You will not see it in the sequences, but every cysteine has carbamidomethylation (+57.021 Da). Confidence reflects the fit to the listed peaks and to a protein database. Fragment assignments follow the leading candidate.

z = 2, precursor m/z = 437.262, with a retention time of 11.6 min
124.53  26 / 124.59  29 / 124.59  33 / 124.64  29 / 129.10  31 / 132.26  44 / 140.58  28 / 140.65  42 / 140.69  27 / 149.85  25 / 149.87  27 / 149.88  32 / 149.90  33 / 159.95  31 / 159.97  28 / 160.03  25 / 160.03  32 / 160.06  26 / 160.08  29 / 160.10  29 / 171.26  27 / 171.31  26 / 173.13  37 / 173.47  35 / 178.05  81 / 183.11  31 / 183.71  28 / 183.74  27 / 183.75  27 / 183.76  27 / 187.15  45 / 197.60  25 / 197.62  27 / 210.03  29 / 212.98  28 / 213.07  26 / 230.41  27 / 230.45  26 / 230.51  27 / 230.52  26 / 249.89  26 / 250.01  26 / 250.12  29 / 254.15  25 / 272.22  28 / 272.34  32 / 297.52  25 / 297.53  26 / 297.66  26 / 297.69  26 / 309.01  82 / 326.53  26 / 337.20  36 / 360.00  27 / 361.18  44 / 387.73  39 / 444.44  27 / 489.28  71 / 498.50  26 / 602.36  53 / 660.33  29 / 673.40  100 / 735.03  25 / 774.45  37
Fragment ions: y3 at 361.18, y4 at 489.28, y5 at 602.36, y6 at 673.40, y6^2 at 337.20, y7 at 774.45, y7^2 at 387.73, b2-H2O at 183.11, b3-H2O at 254.15, a2 at 173.13
Peptide matches:
1) VTAIKGER - 0.99
Modifications: none
Molecular formula: C37H68N12O12
Matched intensity: 22%
Bonds covered: 5 of 7
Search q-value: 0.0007
Order not fixed by the main ion series: G6-R8

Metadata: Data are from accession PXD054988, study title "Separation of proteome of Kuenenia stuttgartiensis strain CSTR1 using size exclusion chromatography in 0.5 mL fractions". The analysed material came from Candidatus Kuenenia stuttgartensis. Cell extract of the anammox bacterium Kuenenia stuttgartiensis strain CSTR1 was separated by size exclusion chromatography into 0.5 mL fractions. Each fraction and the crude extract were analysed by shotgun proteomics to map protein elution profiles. Sample conditions: run type: fraction series; strain: CSTR1; material: cell extract; extract: size exclusion fraction F18 (0.5 mL); fraction: F18. Protein cleavage by trypsin. These are HCD spectra acquired on Orbitrap Fusion.